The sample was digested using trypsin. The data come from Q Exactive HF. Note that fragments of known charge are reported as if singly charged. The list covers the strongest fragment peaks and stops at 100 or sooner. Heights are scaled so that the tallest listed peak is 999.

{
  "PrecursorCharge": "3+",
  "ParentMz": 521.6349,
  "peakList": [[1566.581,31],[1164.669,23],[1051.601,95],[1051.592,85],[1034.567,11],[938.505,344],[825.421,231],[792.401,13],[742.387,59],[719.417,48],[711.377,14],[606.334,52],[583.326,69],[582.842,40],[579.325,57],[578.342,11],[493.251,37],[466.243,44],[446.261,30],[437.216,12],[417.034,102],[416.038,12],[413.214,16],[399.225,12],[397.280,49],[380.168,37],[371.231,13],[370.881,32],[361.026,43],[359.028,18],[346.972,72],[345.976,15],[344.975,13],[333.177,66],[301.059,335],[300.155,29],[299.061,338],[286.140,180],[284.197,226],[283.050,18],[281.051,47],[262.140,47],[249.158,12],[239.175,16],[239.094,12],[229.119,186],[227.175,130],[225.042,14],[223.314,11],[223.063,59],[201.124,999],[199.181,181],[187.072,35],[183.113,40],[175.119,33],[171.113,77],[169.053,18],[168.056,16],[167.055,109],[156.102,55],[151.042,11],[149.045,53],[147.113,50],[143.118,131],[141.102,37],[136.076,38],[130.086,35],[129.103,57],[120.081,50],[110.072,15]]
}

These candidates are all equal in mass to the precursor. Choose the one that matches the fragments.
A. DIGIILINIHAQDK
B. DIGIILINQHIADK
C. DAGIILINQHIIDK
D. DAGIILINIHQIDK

Which one? B, DIGIILINQHIADK.

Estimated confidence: high, 99%
Ion assignments: 110.072 [imm(H)]; 129.103 [y1-H2O]; 130.086 [y1-NH3]; 143.118 [internal IG-CO]; 147.113 [y1]; 171.113 [internal IG]; 187.072 [internal AD]; 199.181 [internal II-CO]; 201.124 [a2]; 227.175 [internal II]; 229.119 [b2]; 262.140 [y2]; 284.197 [internal IGI]; 286.140 [b3]; 300.155 [internal IAD]; 333.177 [y3]; 371.231 [a4]; 380.168 [internal NQH]; 397.280 [internal IGII]; 399.225 [b4]; 413.214 [y7^2]; 437.216 [internal HIAD]; 446.261 [y4]; 493.251 [internal INQH]; 582.842 [y10^2]; 583.326 [y5]; 711.377 [y6]; 825.421 [y7]; 938.505 [y8]; 1034.567 [y9-NH3]; 1051.592 [y9]; 1164.669 [y10]